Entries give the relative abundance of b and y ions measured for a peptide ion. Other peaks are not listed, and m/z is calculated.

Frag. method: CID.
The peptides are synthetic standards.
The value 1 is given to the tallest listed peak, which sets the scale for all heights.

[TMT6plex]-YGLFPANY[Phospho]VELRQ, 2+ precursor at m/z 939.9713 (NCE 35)
303.178 (Intensität 0.01) (y2);
393.234 (Intensität 0.12) (b1);
416.262 (Intensität 0.16) (y3);
450.255 (Intensität 0.21) (b2);
536.745 (Intensität 0.03) (y8(2+));
545.304 (Intensität 0.04) (y4);
563.339 (Intensität 0.52) (b3);
585.271 (Intensität 0.02) (y9(2+));
644.373 (Intensität 0.04) (y5);
710.407 (Intensität 0.90) (b4);
807.460 (Intensität 0.03) (b5);
866.937 (Intensität 0.41) (b12(2+));
878.497 (Intensität 0.11) (b6);
887.402 (Intensität 0.05) (y6);
992.540 (Intensität 0.05) (b7);
1001.445 (Intensität 0.06) (y7);
1072.482 (Intensität 0.11) (y8);
1169.535 (Intensität 1.00) (y9);
1235.570 (Intensität 0.04) (b8);
1316.604 (Intensität 0.25) (y10);
1334.638 (Intensität 0.06) (b9);
1429.688 (Intensität 0.04) (y11);
1463.681 (Intensität 0.18) (b10);
1486.709 (Intensität 0.13) (y12);
1576.765 (Intensität 0.05) (b11)

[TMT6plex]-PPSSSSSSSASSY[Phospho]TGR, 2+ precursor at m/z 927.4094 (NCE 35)
327.223 (Intensität 0.06) (b1);
333.188 (Intensität 0.09) (y3);
424.276 (Intensität 0.04) (b2);
454.679 (Intensität 0.10) (y8(2+));
498.195 (Intensität 0.03) (y9(2+));
511.308 (Intensität 0.32) (b3);
541.711 (Intensität 0.04) (y10(2+));
576.218 (Intensität 0.23) (y4);
585.227 (Intensität 0.09) (y11(2+));
598.340 (Intensität 0.43) (b4);
628.743 (Intensität 0.10) (y12(2+));
663.250 (Intensität 0.44) (y5);
672.259 (Intensität 0.05) (y13(2+));
685.372 (Intensität 0.39) (b5);
715.775 (Intensität 0.13) (y14(2+));
750.282 (Intensität 0.79) (y6);
764.302 (Intensität 0.08) (y15(2+));
772.404 (Intensität 0.69) (b6);
821.319 (Intensität 0.61) (y7);
859.436 (Intensität 1.00) (b7);
908.351 (Intensität 0.25) (y8);
946.468 (Intensität 0.36) (b8);
995.383 (Intensität 0.48) (y9);
1033.500 (Intensität 0.42) (b9);
1082.415 (Intensität 0.46) (y10);
1104.537 (Intensität 0.91) (b10);
1169.447 (Intensität 0.27) (y11);
1191.569 (Intensität 0.64) (b11);
1256.479 (Intensität 0.40) (y12);
1278.601 (Intensität 0.21) (b12);
1343.511 (Intensität 0.30) (y13);
1430.543 (Intensität 0.32) (y14);
1521.631 (Intensität 0.11) (b13);
1527.596 (Intensität 0.73) (y15);
1622.678 (Intensität 0.03) (b14);
1679.700 (Intensität 0.36) (b15)

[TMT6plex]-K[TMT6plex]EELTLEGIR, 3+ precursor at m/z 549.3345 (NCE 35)
175.119 (Intensität 0.11) (y1);
294.218 (Intensität 0.04) (b1(2+));
345.224 (Intensität 0.55) (y3);
358.739 (Intensität 0.24) (b2(2+));
423.260 (Intensität 0.42) (b3(2+));
465.766 (Intensität 0.04) (y8(2+));
474.267 (Intensität 0.05) (y4);
479.802 (Intensität 0.14) (b4(2+));
530.288 (Intensität 0.03) (y9(2+));
530.326 (Intensität 0.26) (b5(2+));
587.428 (Intensität 0.40) (b1);
651.389 (Intensität 0.74) (b7(2+));
679.900 (Intensität 1.00) (b8(2+));
688.399 (Intensität 0.14) (y6);
736.442 (Intensität 0.32) (b9(2+));
801.483 (Intensität 0.16) (y7);
845.513 (Intensität 0.01) (b3);
930.525 (Intensität 0.10) (y8);
958.597 (Intensität 0.01) (b4);
1059.645 (Intensität 0.07) (b5);
1358.793 (Intensität 0.02) (b8)

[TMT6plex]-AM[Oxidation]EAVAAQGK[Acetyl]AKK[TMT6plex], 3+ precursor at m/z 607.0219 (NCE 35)
376.276 (Intensität 0.02) (y1);
401.771 (Intensität 0.02) (y5(2+));
501.319 (Intensität 0.02) (y7(2+));
504.371 (Intensität 0.03) (y2);
536.837 (Intensität 0.02) (y8(2+));
575.408 (Intensität 0.10) (y3);
577.285 (Intensität 0.03) (b3);
586.372 (Intensität 1.00) (y9(2+));
648.322 (Intensität 0.01) (b4);
745.513 (Intensität 0.01) (y4);
747.391 (Intensität 0.02) (b5);
802.535 (Intensität 0.04) (y5);
818.428 (Intensität 0.02) (b6);
889.465 (Intensität 0.01) (b7)

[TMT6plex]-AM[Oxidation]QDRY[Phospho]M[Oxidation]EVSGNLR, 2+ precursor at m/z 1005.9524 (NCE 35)
288.203 (Intensität 0.02) (y2);
301.207 (Intensität 0.05) (b1);
402.246 (Intensität 0.04) (y3);
448.243 (Intensität 0.06) (b2);
459.267 (Intensität 0.19) (y4);
546.299 (Intensität 0.31) (y5);
576.301 (Intensität 0.10) (b3);
582.741 (Intensität 0.01) (y9(2+));
619.251 (Intensität 0.02) (b7(2+));
645.368 (Intensität 0.50) (y6);
660.792 (Intensität 0.03) (y10(2+));
683.772 (Intensität 0.01) (b8(2+));
691.328 (Intensität 1.00) (b4);
733.306 (Intensität 0.02) (b9(2+));
774.410 (Intensität 0.14) (y7);
776.822 (Intensität 0.01) (b10(2+));
782.335 (Intensität 0.04) (y12(2+));
805.333 (Intensität 0.03) (b11(2+));
847.429 (Intensität 0.17) (b5);
855.852 (Intensität 0.18) (y13(2+));
862.355 (Intensität 0.10) (b12(2+));
918.897 (Intensität 0.18) (b13(2+));
921.446 (Intensität 0.12) (y8);
1090.459 (Intensität 0.05) (b6);
1164.475 (Intensität 0.05) (y9);
1237.494 (Intensität 0.03) (b7);
1320.577 (Intensität 0.93) (y10);
1366.537 (Intensität 0.20) (b8);
1435.604 (Intensität 0.07) (y11);
1465.605 (Intensität 0.14) (b9);
1552.637 (Intensität 0.02) (b10);
1563.662 (Intensität 0.04) (y12);
1609.659 (Intensität 0.01) (b11);
1710.698 (Intensität 0.02) (y13);
1723.702 (Intensität 0.11) (b12);
1836.786 (Intensität 0.08) (b13)

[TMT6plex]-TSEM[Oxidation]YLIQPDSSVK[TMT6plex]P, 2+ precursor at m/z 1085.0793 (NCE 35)
473.328 (Intensität 0.12) (y2);
547.292 (Intensität 0.06) (b3);
572.397 (Intensität 0.02) (y3);
659.429 (Intensität 0.02) (y4);
694.328 (Intensität 0.03) (b4);
746.461 (Intensität 0.28) (y5);
857.391 (Intensität 0.07) (b5);
861.488 (Intensität 0.03) (y6);
958.541 (Intensität 0.54) (y7);
970.475 (Intensität 0.27) (b6);
1027.548 (Intensität 1.00) (b14(2+));
1086.599 (Intensität 0.02) (y8);
1199.683 (Intensität 0.11) (y9);
1211.618 (Intensität 0.40) (b8);
1312.767 (Intensität 0.07) (y10);
1423.698 (Intensität 0.14) (b10);
1475.831 (Intensität 0.03) (y11);
1510.730 (Intensität 0.01) (b11);
1622.866 (Intensität 0.02) (y12);
1696.830 (Intensität 0.03) (b13);
1838.941 (Intensität 0.01) (y14)

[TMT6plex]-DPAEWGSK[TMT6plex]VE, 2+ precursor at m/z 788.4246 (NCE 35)
345.197 (Intensität 0.93) (b1);
442.250 (Intensität 0.04) (b2);
513.287 (Intensität 0.10) (b3);
604.387 (Intensität 0.06) (y3);
616.330 (Intensität 0.07) (y9(2+));
642.330 (Intensität 0.43) (b4);
665.364 (Intensität 0.75) (b8(2+));
691.419 (Intensität 0.10) (y4);
714.898 (Intensität 0.88) (b9(2+));
748.440 (Intensität 0.37) (y5);
828.409 (Intensität 0.13) (b5);
885.430 (Intensität 0.06) (b6);
934.520 (Intensität 0.48) (y6);
972.462 (Intensität 0.04) (b7);
1063.562 (Intensität 0.10) (y7);
1134.599 (Intensität 0.03) (y8);
1231.652 (Intensität 1.00) (y9);
1329.720 (Intensität 0.03) (b8)

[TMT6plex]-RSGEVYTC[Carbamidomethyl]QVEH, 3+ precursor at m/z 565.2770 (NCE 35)
285.119 (Intensität 0.02) (y2);
330.187 (Intensität 0.03) (b4(2+));
379.722 (Intensität 0.02) (b5(2+));
461.253 (Intensität 0.04) (b6(2+));
512.246 (Intensität 0.05) (y4);
530.325 (Intensität 0.01) (b3);
591.792 (Intensität 0.06) (b8(2+));
611.264 (Intensität 0.05) (y10(2+));
655.822 (Intensität 0.43) (b9(2+));
659.367 (Intensität 0.01) (b4);
672.277 (Intensität 0.01) (y5);
705.356 (Intensität 0.36) (b10(2+));
758.436 (Intensität 0.02) (b5);
769.877 (Intensität 1.00) (b11(2+));
773.325 (Intensität 0.02) (y6);
921.499 (Intensität 0.01) (b6)

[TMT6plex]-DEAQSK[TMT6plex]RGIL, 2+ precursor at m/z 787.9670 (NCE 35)
345.197 (Intensität 0.16) (b1);
451.803 (Intensität 0.01) (y6(2+));
458.309 (Intensität 0.03) (y4);
474.240 (Intensität 0.12) (b2);
545.277 (Intensität 0.06) (b3);
551.351 (Intensität 0.27) (y8(2+));
559.316 (Intensität 0.11) (b6(2+));
615.872 (Intensität 1.00) (y9(2+));
637.367 (Intensität 0.24) (b7(2+));
665.878 (Intensität 0.13) (b8(2+));
673.335 (Intensität 0.12) (b4);
722.420 (Intensität 0.46) (b9(2+));
760.367 (Intensität 0.04) (b5);
815.566 (Intensität 0.04) (y5);
902.598 (Intensität 0.08) (y6);
1030.657 (Intensität 0.03) (y7);
1101.694 (Intensität 0.15) (y8);
1117.625 (Intensität 0.03) (b6);
1230.737 (Intensität 0.13) (y9)

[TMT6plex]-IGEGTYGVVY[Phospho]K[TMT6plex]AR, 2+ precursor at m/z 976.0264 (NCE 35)
343.254 (Intensität 0.29) (b1);
400.276 (Intensität 0.20) (b2);
529.318 (Intensität 0.76) (b3);
551.305 (Intensität 0.02) (y7(2+));
586.340 (Intensität 0.21) (b4);
603.414 (Intensität 0.10) (y3);
632.836 (Intensität 0.03) (y8(2+));
683.360 (Intensität 0.01) (y9(2+));
687.387 (Intensität 0.31) (b5);
711.871 (Intensität 0.05) (y10(2+));
776.392 (Intensität 0.08) (y11(2+));
804.903 (Intensität 0.28) (y12(2+));
846.444 (Intensität 0.27) (y4);
850.451 (Intensität 0.53) (b6);
853.452 (Intensität 0.15) (b11(2+));
888.971 (Intensität 0.62) (b12(2+));
907.472 (Intensität 0.89) (b7);
945.512 (Intensität 1.00) (y5);
1006.541 (Intensität 0.32) (b8);
1044.580 (Intensität 0.11) (y6);
1101.602 (Intensität 0.54) (y7);
1105.609 (Intensität 0.22) (b9);
1264.665 (Intensität 0.24) (y8);
1348.639 (Intensität 0.09) (b10);
1365.713 (Intensität 0.11) (y9);
1422.734 (Intensität 0.45) (y10);
1551.777 (Intensität 0.03) (y11);
1608.798 (Intensität 0.26) (y12);
1705.897 (Intensität 0.08) (b11);
1776.934 (Intensität 0.15) (b12)

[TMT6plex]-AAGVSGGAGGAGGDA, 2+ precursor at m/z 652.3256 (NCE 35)
205.082 (Intensität 0.06) (y2);
262.103 (Intensität 0.03) (y3);
301.207 (Intensität 0.28) (b1);
319.125 (Intensität 0.28) (y4);
372.244 (Intensität 0.28) (b2);
390.162 (Intensität 0.14) (y5);
429.266 (Intensität 0.11) (b3);
447.183 (Intensität 0.19) (y6);
504.205 (Intensität 0.58) (y7);
528.334 (Intensität 0.81) (b4);
575.242 (Intensität 0.28) (y8);
615.366 (Intensität 0.67) (b5);
632.263 (Intensität 0.36) (y9);
672.388 (Intensität 0.22) (b6);
689.285 (Intensität 0.28) (y10);
729.409 (Intensität 0.22) (b7);
776.317 (Intensität 0.47) (y11);
800.446 (Intensität 1.00) (b8);
857.468 (Intensität 0.36) (b9);
875.385 (Intensität 0.06) (y12);
914.489 (Intensität 0.36) (b10);
932.407 (Intensität 0.17) (y13);
985.526 (Intensität 0.78) (b11);
1003.444 (Intensität 0.14) (y14);
1042.548 (Intensität 0.17) (b12);
1099.569 (Intensität 0.06) (b13)

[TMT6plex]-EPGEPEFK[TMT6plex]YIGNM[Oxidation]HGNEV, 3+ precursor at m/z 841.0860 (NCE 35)
359.213 (Intensität 0.34) (b1);
456.266 (Intensität 0.05) (b2);
513.287 (Intensität 0.05) (b3);
555.252 (Intensität 0.17) (y5);
642.330 (Intensität 0.49) (b4);
686.879 (Intensität 0.46) (b8(2+));
702.288 (Intensität 0.34) (y6);
739.382 (Intensität 0.07) (b5);
753.882 (Intensität 0.20) (y11(2+));
768.411 (Intensität 0.83) (b9(2+));
816.331 (Intensität 0.12) (y7);
824.953 (Intensität 1.00) (b10(2+));
827.416 (Intensität 0.12) (y12(2+));
853.464 (Intensität 0.22) (b11(2+));
868.425 (Intensität 0.24) (b6);
873.352 (Intensität 0.24) (y8);
910.485 (Intensität 0.85) (b12(2+));
940.464 (Intensität 0.46) (y14(2+));
984.003 (Intensität 0.66) (b13(2+));
986.436 (Intensität 0.10) (y9);
1015.493 (Intensität 0.07) (b7);
1033.496 (Intensität 0.02) (y16(2+));
1052.532 (Intensität 0.20) (b14(2+));
1081.043 (Intensität 0.10) (b15(2+));
1082.023 (Intensität 0.56) (y17(2+));
1138.065 (Intensität 0.05) (b16(2+));
1149.499 (Intensität 0.12) (y10)